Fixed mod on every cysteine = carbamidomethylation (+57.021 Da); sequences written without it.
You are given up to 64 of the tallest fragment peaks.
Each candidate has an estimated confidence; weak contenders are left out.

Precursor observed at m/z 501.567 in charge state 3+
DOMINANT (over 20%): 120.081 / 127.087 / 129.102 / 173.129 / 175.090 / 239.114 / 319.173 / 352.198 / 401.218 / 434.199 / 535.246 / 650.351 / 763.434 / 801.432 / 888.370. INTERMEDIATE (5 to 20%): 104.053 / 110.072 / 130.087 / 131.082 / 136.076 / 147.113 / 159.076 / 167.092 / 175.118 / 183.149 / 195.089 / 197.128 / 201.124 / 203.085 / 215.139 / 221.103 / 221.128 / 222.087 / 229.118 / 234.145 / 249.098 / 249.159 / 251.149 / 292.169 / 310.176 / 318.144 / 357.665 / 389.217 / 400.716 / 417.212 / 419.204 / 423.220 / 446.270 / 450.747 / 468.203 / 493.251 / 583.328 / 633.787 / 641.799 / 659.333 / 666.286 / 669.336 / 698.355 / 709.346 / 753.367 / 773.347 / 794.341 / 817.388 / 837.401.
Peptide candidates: {"AMQHLQQMTDSGR": "confident"}
Modified residues: none
Monoisotopic mass: 1501.6766 Da
Explained intensity: 24%
Cleavages seen: 8 of 12
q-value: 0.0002
From protein: Obscurin (PSYICH_LOCUS8494, A0A9P0GFX6)
Species: Psylliodes chrysocephalus
Matched peaks:
175.118  y1
319.173  y3
434.199  y4
535.246  y5
666.286  y6
794.341  y7
203.085  b2
468.203  b4
709.346  b6
837.401  b7
419.204  b7++
641.799  y11-H2O++
175.090  a2
104.053  M immonium
110.072  H immonium
Likely co-fragmented peptide: THLPGYVSK (2+, m/z 501.27): y1 147.113, y2 234.145, b2 239.114, b3 352.198, y6 650.351, b6 669.336, y7 763.434

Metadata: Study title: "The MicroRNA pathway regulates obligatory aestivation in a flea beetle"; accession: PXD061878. The sample material stems from Psylliodes chrysocephalus. Conditions of this sample: material: whole body, adult females (pool of 4). Cleavage enzyme: trypsin. Instrument = Q Exactive; fragmentation = HCD.